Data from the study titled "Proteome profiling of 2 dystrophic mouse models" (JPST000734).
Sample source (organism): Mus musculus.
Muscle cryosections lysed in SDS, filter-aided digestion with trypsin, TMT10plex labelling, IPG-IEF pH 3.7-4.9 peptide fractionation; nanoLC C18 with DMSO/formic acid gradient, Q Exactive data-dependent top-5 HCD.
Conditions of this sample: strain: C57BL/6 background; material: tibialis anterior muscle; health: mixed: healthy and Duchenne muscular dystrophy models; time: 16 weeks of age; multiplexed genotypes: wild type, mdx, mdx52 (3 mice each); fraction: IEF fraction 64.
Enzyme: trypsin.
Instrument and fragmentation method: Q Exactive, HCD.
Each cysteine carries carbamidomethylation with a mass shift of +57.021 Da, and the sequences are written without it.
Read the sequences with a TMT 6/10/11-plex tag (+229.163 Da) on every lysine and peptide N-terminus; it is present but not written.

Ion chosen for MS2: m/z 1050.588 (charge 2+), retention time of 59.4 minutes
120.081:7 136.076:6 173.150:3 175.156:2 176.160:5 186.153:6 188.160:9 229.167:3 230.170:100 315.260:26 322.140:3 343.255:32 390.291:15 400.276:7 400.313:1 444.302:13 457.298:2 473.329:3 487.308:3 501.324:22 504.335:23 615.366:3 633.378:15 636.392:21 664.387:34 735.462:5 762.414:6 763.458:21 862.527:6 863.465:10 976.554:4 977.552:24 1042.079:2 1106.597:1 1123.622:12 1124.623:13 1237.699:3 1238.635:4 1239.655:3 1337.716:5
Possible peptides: no reliable match